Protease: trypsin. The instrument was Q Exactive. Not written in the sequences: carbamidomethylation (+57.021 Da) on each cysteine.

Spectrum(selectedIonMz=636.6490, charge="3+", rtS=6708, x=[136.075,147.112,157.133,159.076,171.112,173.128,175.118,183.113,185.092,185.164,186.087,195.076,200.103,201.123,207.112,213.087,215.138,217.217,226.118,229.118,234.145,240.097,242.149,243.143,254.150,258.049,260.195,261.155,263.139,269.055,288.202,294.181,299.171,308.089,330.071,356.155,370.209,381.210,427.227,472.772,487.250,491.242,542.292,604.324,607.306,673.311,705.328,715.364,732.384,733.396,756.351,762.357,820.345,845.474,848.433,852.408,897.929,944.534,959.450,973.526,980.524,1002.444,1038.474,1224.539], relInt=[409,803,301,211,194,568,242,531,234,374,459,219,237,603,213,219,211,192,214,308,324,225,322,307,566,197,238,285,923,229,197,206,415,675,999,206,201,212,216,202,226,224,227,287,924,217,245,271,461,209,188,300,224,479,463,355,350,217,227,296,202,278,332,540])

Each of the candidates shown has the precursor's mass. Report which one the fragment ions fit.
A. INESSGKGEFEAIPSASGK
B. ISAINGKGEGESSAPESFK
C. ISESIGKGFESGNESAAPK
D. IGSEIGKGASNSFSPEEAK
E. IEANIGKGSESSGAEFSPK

B fits best. The counts of b and y ions that match are 2 for A, 11 for B, 3 for C, 3 for D and 4 for E.

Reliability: almost certain
Ion assignments:
y1	147.112
a2	173.128
b2-H2O	183.113
b2	201.123
internal GKG	243.143
b3-H2O	254.150
y2	294.181
internal AIN	299.171
y3	381.210
b9-NH3^2	427.227
y5	607.306
y14^2	705.328
y15^2	762.357
y8	852.408
y18^2	897.929
y10	1038.474
y12	1224.539